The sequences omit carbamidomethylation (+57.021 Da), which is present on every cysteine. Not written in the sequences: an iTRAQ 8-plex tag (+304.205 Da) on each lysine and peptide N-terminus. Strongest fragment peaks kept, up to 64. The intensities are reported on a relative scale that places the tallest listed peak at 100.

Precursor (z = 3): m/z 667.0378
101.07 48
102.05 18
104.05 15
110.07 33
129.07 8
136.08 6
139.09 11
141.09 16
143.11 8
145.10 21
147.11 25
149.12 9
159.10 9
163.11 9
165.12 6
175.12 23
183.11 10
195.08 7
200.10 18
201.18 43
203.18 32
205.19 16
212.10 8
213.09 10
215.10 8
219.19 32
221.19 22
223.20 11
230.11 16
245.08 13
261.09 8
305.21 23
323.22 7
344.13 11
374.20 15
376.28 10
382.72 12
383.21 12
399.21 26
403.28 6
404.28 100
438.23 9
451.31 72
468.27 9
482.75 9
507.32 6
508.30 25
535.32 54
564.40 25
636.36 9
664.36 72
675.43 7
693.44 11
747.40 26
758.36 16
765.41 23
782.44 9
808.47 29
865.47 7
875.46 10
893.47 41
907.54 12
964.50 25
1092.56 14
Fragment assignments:
451.31,y1
564.40,y2
693.44,y3
808.47,y4
907.54,y5
404.28,b1
535.32,b2
664.36,b3
765.41,b4
893.47,b5
964.50,b6
1092.56,b7
675.43,y3-H2O
747.40,b4-H2O
875.46,b5-H2O
376.28,a1
507.32,a2
636.36,a3
865.47,a5
200.10,int QA
212.10,int TQ-H2O
215.10,int VD
230.11,int TQ
245.08,int DE
261.09,int ME
101.07,Imm-Q
102.05,Imm-E
104.05,Imm-M
305.21,cleaved tag
Top candidate: VMETQAQVDELK
Confidence in the match: almost certain, 99%
Molecular formula: C72[13C]14H147N21[15N]2O28S; Monoisotopic mass: 1998.0917 Da; Mass error: -0.1 ppm; Intensity explained: 58%

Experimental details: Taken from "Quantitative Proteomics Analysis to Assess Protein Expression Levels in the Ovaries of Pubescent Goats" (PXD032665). The origin of the sample is Capra hircus. Sample details: strain: Anhui white goat; material: ovary; itraq mix: prepubertal and pubertal ovaries. Enzymatic digestion was performed using trypsin. Spectra were acquired on Q Exactive HF.